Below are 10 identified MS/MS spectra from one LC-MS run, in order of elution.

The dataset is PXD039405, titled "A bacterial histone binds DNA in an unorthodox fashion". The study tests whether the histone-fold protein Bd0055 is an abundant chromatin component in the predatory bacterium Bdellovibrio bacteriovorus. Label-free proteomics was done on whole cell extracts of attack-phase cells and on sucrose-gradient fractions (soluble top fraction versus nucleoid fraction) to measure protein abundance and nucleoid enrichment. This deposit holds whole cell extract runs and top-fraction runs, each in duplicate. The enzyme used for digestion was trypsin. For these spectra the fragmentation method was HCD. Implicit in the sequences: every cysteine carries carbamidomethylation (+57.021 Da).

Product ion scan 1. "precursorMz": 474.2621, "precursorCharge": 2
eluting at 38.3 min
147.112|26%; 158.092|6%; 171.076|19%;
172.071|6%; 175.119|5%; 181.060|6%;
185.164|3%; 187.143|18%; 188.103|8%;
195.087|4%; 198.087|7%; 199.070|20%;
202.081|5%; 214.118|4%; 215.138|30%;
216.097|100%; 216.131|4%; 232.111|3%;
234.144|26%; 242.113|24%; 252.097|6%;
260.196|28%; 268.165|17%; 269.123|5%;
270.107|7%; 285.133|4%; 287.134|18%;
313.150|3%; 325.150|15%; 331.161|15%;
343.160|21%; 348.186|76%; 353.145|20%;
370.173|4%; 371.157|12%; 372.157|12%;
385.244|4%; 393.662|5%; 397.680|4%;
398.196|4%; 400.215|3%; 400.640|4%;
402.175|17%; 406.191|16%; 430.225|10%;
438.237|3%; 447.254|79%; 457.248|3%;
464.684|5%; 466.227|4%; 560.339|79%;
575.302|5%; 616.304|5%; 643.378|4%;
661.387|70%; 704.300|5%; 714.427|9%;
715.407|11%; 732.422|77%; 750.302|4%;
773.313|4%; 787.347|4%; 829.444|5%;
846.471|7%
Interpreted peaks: 147.112 (y1 +K), 234.144 (y2 +S), 348.186 (y3 +N), 447.254 (y4 +V), 560.339 (y5 +I), 661.387 (y6 +T), 732.422 (y7 +A), 846.471 (y8 +N), 216.097 (b2 +TN), 287.134 (b3 +A), 216.131 (y2-H2O), 331.161 (y3-NH3), 430.225 (y4-NH3), 643.378 (y6-H2O), 829.444 (y8-NH3), 198.087 (b2-H2O), 199.070 (b2-NH3), 269.123 (b3-H2O), 270.107 (b3-NH3), 370.173 (b4-H2O), 371.157 (b4-NH3), 188.103 (a2), 187.143 (internal TI-CO), 202.081 (internal NS), 214.118 (internal VN), 215.138 (internal TI), 385.244 (internal ATIV), 400.215 (internal NATI)
Likeliest peptide: TNATIVNSK
Confidence in the match: 0.99
Also possible: -
Monoisotopic mass: 946.5084 Da
Error: +1.4 ppm

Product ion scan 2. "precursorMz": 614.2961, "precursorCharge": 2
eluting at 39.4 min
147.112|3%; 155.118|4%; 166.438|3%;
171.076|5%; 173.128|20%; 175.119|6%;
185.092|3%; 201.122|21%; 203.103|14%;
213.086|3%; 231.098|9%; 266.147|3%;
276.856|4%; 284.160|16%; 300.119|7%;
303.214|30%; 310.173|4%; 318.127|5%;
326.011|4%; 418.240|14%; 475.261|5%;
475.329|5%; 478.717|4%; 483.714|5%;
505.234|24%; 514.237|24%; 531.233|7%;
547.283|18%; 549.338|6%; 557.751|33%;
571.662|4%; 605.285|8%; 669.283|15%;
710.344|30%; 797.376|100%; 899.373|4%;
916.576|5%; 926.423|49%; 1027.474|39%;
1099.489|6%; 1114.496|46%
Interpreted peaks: 147.112 (y1 +K), 303.214 (y2 +R), 418.240 (y3 +D), 547.283 (y4 +E), 710.344 (y5 +Y), 797.376 (y6 +S), 926.423 (y7 +E), 1027.474 (y8 +T), 514.237 (y8++), 1114.496 (y9 +S), 557.751 (y9++), 201.122 (b2 +LS), 505.234 (y8-H2O++), 284.160 (b3-H2O), 173.128 (a2), 605.285 (parent-H2O++), 203.103 (internal TE-CO), 213.086 (internal TE-H2O), 231.098 (internal TE), 300.119 (internal STE-H2O), 318.127 (internal STE)
Likeliest peptide: LSTESYEDRK
Confidence in the match: 0.99
Also possible: -
Monoisotopic mass: 1226.5779 Da
Error: -0.2 ppm

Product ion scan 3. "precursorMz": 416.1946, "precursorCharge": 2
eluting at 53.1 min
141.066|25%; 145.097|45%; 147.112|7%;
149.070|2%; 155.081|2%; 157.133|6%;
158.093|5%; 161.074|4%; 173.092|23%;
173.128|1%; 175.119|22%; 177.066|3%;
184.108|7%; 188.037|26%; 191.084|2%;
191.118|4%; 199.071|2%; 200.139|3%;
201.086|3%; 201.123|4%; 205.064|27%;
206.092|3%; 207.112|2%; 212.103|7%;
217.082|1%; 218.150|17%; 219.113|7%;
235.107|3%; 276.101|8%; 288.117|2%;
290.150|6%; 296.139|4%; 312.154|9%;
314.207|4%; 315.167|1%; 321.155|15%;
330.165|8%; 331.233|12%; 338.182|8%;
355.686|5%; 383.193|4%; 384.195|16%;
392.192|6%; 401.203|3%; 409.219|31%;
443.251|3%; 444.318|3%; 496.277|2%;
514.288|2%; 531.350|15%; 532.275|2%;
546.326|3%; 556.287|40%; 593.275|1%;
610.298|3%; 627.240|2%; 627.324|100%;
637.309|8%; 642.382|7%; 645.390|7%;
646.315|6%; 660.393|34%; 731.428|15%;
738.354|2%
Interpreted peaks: 175.119 (y1 +R), 338.182 (y2 +Y), 409.219 (y3 +A), 556.287 (y4 +F), 627.324 (y5 +A), 205.064 (b2 +GM(ox)), 276.101 (b3 +A), 158.093 (y1-NH3), 321.155 (y2-NH3), 392.192 (y3-NH3), 610.298 (y5-NH3), 141.066 (b2-CH4SO), 212.103 (b3-CH4SO), 593.275 (b6-CH4SO), 384.195 (parent-CH4SO++), 191.118 (internal AF-CO), 207.112 (internal AY-CO), 219.113 (internal AF), 235.107 (internal AY), 290.150 (internal AFA)
Likeliest peptide: GM(ox)AFAYR
Confidence in the match: 0.99
Also possible: -
Monoisotopic mass: 830.3745 Da
Error: +0.2 ppm

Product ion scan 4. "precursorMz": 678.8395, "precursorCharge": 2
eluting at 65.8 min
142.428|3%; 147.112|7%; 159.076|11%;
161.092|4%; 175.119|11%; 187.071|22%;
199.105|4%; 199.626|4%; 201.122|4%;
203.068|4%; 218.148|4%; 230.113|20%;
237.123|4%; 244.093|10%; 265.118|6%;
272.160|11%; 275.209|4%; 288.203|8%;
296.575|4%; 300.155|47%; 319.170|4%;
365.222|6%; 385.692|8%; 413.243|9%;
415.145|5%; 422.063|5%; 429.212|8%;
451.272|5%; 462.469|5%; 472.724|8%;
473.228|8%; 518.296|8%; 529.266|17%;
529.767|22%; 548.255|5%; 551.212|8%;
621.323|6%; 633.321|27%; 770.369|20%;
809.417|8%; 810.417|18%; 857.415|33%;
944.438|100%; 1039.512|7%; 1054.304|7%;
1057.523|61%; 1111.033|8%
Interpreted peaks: 175.119 (y1 +R), 288.203 (y2 +L), 518.296 (y4 +ET), 633.321 (y5 +D), 770.369 (y6 +H), 385.692 (y6++), 857.415 (y7 +S), 429.212 (y7++), 944.438 (y8 +S), 472.724 (y8++), 1057.523 (y9 +L), 529.266 (y9++), 621.323 (y11++ +AI), 187.071 (b2 +DA), 300.155 (b3 +I), 413.243 (b4 +L), 1039.512 (y9-H2O), 159.076 (a2), 272.160 (a3), 201.122 (internal LS), 473.228 (y8++ iso1)
Likeliest peptide: DAILSSHDETLR
Confidence in the match: 0.99
Also possible: -
Monoisotopic mass: 1355.6681 Da
Error: -2.7 ppm

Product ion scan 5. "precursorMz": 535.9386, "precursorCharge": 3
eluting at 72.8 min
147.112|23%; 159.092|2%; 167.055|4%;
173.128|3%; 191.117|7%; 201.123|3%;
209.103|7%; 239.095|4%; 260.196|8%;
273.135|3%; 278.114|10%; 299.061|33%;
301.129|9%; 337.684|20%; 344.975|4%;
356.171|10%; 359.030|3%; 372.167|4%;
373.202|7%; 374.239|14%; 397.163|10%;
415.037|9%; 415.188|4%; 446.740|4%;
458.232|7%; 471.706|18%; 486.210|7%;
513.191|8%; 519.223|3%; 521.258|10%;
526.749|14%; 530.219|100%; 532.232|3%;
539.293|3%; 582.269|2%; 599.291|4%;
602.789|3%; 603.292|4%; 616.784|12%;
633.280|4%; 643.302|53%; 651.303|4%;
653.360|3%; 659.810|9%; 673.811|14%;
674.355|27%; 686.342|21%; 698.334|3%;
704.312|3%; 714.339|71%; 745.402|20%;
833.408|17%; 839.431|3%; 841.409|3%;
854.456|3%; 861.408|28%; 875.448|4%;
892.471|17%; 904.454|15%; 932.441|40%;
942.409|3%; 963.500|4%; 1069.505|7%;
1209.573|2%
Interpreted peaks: 147.112 (y1 +K), 260.196 (y2 +L), 374.239 (y3 +N), 674.355 (y5 +HY), 337.684 (y5++), 745.402 (y6 +A), 373.202 (y6++), 892.471 (y7 +F), 446.740 (y7++), 963.500 (y8 +A), 415.188 (b3 +REE), 530.219 (b4 +D), 643.302 (b5 +L), 714.339 (b6 +A), 861.408 (b7 +F), 932.441 (b8 +A), 1069.505 (b9 +H), 616.784 (b10++ +Y), 673.811 (b11++ +N), 875.448 (y7-NH3), 513.191 (b4-NH3), 526.749 (b9-NH3++), 686.342 (a6), 833.408 (a7), 904.454 (a8), 209.103 (internal AH), 273.135 (internal HY-CO), 278.114 (internal YN), 301.129 (internal HY), 356.171 (internal FAH), 372.167 (internal AHY), 486.210 (internal AHYN)
Likeliest peptide: REEDLAFAHYNLK
Confidence in the match: 0.99
Also possible: -
Monoisotopic mass: 1604.7947 Da
Error: -0.5 ppm

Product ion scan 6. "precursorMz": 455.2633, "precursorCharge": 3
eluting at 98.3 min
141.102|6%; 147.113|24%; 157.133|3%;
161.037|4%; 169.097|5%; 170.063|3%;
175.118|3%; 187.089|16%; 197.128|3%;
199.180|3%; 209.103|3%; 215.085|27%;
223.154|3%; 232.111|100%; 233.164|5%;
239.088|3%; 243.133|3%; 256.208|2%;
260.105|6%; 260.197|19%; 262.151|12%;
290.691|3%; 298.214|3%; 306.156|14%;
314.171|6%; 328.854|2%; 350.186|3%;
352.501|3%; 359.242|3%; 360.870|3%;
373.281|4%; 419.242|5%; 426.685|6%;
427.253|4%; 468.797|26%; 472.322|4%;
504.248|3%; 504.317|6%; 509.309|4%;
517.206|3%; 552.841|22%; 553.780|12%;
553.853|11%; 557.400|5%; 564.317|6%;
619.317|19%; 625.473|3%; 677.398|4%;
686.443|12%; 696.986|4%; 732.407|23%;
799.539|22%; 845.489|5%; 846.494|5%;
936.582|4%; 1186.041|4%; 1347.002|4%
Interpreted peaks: 147.113 (y1 +K), 260.197 (y2 +L), 373.281 (y3 +I), 557.400 (y5 +AL), 686.443 (y6 +E), 936.582 (y8 +HL), 468.797 (y8++), 504.317 (y9++ +A), 552.841 (y10++ +P), 260.105 (b2 +CV), 232.111 (a2), 141.102 (internal PA-CO), 169.097 (internal PA), 197.128 (internal VP), 209.103 (internal AH), 243.133 (internal LE), 298.214 (internal ALI), 306.156 (internal PAH), 314.171 (internal LEA), 419.242 (internal PAHL), 427.253 (internal LEAL), 619.317 (internal PAHLEA)
Likeliest peptide: CVPAHLEALILK
Confidence in the match: 0.99
Also possible: -
Monoisotopic mass: 1362.7693 Da
Error: -0.9 ppm

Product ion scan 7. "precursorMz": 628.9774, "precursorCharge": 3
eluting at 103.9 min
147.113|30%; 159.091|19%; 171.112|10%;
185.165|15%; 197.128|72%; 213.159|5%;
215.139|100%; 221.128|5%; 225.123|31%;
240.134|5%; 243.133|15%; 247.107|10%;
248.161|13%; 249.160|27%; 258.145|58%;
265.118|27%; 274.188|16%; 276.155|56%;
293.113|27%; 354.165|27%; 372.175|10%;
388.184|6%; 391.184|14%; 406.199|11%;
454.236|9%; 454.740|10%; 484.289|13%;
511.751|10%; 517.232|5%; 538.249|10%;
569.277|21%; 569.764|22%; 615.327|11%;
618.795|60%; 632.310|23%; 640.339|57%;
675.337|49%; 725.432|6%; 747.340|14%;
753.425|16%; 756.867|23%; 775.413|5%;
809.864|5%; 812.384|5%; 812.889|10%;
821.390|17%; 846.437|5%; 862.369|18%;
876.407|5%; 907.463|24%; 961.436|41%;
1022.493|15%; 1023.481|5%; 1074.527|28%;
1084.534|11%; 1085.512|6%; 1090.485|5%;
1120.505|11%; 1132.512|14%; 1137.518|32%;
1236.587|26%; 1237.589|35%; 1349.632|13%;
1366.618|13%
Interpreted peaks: 147.113 (y1 +K), 276.155 (y2 +E), 391.184 (y3 +D), 538.249 (y4 +F), 907.463 (y7 +NRV), 454.236 (y7++), 1022.493 (y8 +D), 511.751 (y8++), 1137.518 (y9 +D), 1236.587 (y10 +V), 618.795 (y10++), 675.337 (y11++ +L), 756.867 (y12++ +Y), 821.390 (y13++ +E), 243.133 (b2 +EI), 372.175 (b3 +E), 258.145 (y2-H2O), 775.413 (y6-H2O), 1120.505 (y9-NH3), 812.384 (y13-H2O++), 812.889 (y13-NH3++), 225.123 (b2-H2O), 354.165 (b3-H2O), 517.232 (b4-H2O), 215.139 (a2), 185.165 (internal LV-CO), 213.159 (internal LV), 265.118 (internal EY-CO), 293.113 (internal EY), 388.184 (internal IEY-H2O), 406.199 (internal IEY), 454.740 (y7++ iso1), 1237.589 (y10 iso1)
Likeliest peptide: EIEYLVDDNRVFDEK selected as M+1
Confidence in the match: 0.90
Also possible: -
Monoisotopic mass: 1882.8949 Da

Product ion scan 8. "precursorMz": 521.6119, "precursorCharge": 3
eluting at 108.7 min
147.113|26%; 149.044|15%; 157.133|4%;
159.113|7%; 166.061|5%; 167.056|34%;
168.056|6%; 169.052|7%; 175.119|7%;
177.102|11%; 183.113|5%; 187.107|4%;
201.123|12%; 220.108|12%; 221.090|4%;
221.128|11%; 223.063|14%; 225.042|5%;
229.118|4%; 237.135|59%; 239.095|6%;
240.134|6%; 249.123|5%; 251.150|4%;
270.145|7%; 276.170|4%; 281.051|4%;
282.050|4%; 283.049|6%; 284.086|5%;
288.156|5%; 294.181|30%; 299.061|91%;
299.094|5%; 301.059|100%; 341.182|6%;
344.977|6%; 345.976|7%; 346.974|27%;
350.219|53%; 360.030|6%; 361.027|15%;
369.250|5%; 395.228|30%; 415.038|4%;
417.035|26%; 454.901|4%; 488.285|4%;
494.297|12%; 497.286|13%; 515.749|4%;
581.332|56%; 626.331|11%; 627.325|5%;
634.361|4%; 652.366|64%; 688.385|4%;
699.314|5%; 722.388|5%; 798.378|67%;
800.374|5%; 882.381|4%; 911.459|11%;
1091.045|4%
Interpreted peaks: 147.113 (y1 +K), 294.181 (y2 +F), 395.228 (y3 +T), 494.297 (y4 +V), 581.332 (y5 +S), 652.366 (y6 +A), 237.135 (b2 +VH), 350.219 (b3 +I), 497.286 (b4 +F), 626.331 (b5 +E), 798.378 (b7 +GD), 911.459 (b8 +L), 276.170 (y2-H2O), 634.361 (y6-H2O), 159.113 (internal SV-CO), 183.113 (internal VT-H2O), 187.107 (internal SV), 201.123 (internal VT), 221.128 (internal TF-CO), 229.118 (internal DL), 249.123 (internal TF), 251.150 (internal HI), 270.145 (internal SVT-H2O), 288.156 (internal SVT)
Likeliest peptide: VHIFEGDLASVTFK
Confidence in the match: 0.99
Also possible: -
Monoisotopic mass: 1561.8140 Da
Error: -0.1 ppm

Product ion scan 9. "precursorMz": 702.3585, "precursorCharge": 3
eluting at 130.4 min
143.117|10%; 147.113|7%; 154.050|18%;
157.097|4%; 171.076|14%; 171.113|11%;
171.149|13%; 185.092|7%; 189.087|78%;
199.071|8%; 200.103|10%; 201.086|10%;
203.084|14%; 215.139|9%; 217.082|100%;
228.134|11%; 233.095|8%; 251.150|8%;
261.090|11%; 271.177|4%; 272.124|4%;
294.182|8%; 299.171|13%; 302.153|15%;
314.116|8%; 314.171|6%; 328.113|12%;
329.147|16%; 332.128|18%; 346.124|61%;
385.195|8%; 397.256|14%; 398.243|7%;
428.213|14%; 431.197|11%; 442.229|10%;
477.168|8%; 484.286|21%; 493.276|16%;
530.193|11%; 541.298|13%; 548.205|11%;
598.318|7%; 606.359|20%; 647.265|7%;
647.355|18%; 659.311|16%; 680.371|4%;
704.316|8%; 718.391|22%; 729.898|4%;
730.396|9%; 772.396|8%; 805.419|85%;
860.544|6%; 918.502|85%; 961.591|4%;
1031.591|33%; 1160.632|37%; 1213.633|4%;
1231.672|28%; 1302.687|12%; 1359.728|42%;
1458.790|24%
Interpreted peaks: 147.113 (y1 +K), 397.256 (y3 +HL), 484.286 (y4 +S), 647.355 (y5 +Y), 718.391 (y6 +A), 805.419 (y7 +S), 918.502 (y8 +I), 1031.591 (y9 +I), 1160.632 (y10 +E), 1231.672 (y11 +A), 1302.687 (y12 +A), 1359.728 (y13 +G), 680.371 (y13++), 1458.790 (y14 +V), 729.898 (y14++), 217.082 (b2 +SE), 346.124 (b3 +E), 477.168 (b4 +M), 548.205 (b5 +A), 647.265 (b6 +V), 199.071 (b2-H2O), 328.113 (b3-H2O), 530.193 (b5-H2O), 189.087 (a2), 143.117 (internal AV-CO), 157.097 (internal VG), 171.113 (internal AV), 200.103 (internal GAA), 201.086 (internal AE), 203.084 (internal MA), 228.134 (internal VGA), 233.095 (internal EM-CO), 251.150 (internal HL), 261.090 (internal EM), 272.124 (internal AAE), 299.171 (internal VGAA), 302.153 (internal MAV), 314.116 (internal EMA-H2O), 314.171 (internal AEI), 329.147 (internal GAAE), 332.128 (internal EMA), 431.197 (internal EMAV)
Likeliest peptide: SEEMAVVGAAEIISAYSHLK
Confidence in the match: 0.99
Also possible: -
Monoisotopic mass: 2104.0511 Da
Error: +1.2 ppm

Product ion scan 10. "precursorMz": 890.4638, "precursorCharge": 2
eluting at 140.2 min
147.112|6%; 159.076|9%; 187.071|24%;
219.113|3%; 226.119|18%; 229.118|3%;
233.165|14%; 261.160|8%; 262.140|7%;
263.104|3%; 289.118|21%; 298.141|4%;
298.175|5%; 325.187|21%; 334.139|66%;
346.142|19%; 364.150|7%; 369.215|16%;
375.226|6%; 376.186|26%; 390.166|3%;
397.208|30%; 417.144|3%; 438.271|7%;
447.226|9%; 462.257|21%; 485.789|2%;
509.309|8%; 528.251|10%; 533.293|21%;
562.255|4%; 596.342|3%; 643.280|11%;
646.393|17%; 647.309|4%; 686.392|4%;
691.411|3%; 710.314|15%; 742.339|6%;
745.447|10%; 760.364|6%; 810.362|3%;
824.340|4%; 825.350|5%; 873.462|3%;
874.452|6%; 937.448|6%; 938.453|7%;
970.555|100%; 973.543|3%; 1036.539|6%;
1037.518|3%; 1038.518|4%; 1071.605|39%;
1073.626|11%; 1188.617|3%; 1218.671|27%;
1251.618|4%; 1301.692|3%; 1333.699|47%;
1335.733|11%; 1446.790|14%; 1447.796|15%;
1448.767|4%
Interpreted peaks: 147.112 (y1 +K), 262.140 (y2 +D), 375.226 (y3 +L), 462.257 (y4 +S), 533.293 (y5 +A), 745.447 (y7 +VL), 970.555 (y9 +PQ), 485.789 (y9++), 1071.605 (y10 +T), 1218.671 (y11 +F), 1333.699 (y12 +D), 1446.790 (y13 +L), 187.071 (b2 +DA), 334.139 (b3 +F), 447.226 (b4 +L), 562.255 (b5 +D), 810.362 (b7 +FT), 159.076 (a2), 219.113 (internal AF), 226.119 (internal PQ), 229.118 (internal LD), 233.165 (internal FL-CO), 261.160 (internal FL), 263.104 (internal DF), 325.187 (internal PQV), 346.142 (internal DFT-H2O), 364.150 (internal DFT), 376.186 (internal FLD), 438.271 (internal PQVL), 509.309 (internal PQVLA), 596.342 (internal PQVLAS), 1447.796 (y13 iso1)
Likeliest peptide: DAFLDFTPQVLASLDK
Confidence in the match: 0.99
Also possible: -
Monoisotopic mass: 1778.9091 Da
Error: +2.2 ppm